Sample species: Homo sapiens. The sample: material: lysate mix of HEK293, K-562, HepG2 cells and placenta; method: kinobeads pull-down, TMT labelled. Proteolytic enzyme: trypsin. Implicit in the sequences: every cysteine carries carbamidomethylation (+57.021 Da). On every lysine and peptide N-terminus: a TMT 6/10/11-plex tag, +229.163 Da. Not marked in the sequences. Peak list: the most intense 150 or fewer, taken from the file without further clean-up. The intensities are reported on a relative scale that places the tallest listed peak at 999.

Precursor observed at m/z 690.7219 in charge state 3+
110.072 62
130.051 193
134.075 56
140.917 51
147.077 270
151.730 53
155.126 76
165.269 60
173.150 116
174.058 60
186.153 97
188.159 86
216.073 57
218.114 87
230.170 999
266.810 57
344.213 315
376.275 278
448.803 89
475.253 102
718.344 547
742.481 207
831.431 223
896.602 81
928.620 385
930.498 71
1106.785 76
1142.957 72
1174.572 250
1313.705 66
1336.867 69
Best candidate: NMQDLVEDYKK
Chance of being right: 99%
Formula: C83[13C]12H155N18[15N]3O27S
Theoretical neutral mass: 2069.1436 Da
Precursor mass error: +0.1 ppm
Explained intensity: 57%
Order taken from the database: Q3-D4, E7-D8, Y9-K10
Interpreted peaks:
230.170: cleaved tag
344.213: b1
376.275: y1
448.803: y3++
475.253: b2
718.344: b4
831.431: b5
896.602: y3
930.498: b6
1174.572: b8